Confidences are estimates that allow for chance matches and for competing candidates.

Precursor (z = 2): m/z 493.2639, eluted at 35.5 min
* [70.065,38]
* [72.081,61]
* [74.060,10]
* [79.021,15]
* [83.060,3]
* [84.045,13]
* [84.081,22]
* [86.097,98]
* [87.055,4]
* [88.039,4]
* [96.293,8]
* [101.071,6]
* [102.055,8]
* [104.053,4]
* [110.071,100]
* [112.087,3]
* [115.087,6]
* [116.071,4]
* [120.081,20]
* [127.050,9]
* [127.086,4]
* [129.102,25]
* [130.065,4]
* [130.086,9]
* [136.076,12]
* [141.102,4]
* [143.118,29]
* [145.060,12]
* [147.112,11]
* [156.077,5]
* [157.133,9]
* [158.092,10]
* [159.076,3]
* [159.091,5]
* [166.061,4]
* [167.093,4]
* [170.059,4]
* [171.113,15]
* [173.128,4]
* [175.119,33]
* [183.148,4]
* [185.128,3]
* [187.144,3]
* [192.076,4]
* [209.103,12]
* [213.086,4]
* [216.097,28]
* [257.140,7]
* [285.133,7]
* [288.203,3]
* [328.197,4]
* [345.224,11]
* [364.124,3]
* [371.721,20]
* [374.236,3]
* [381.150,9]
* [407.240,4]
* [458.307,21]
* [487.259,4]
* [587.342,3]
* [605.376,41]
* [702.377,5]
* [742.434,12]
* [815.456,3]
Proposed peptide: [+57.0215]-DAHFIGLR, likely; D[+57.0215]AHFIGLR, long shot
Protein match: D-3-phosphoglycerate dehydrogenase (serA, P0A9T2)
Residues: 53-60
Identified fragments (best match):
immonium H: 110.07
immonium L/I: 86.10
y5: 605.38
y1: 175.12
internal-IG-CO: 143.12
a2: 216.10
y4: 458.31
immonium F: 120.08
y6++: 371.72
internal-IG: 171.11
a1: 145.06
internal-AH: 209.10
y6: 742.43
y3: 345.22
y1-NH3: 158.09
b3: 381.15
internal-HF-CO: 257.14
internal-HF: 285.13
y3-NH3: 328.20
immonium D: 88.04
y7++: 407.24
y2: 288.20
immonium R-NH3: 112.09

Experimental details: The origin of the sample is Escherichia coli. Enzyme used for proteolysis: trypsin. Fragmentation by HCD; spectra measured on Q Exactive.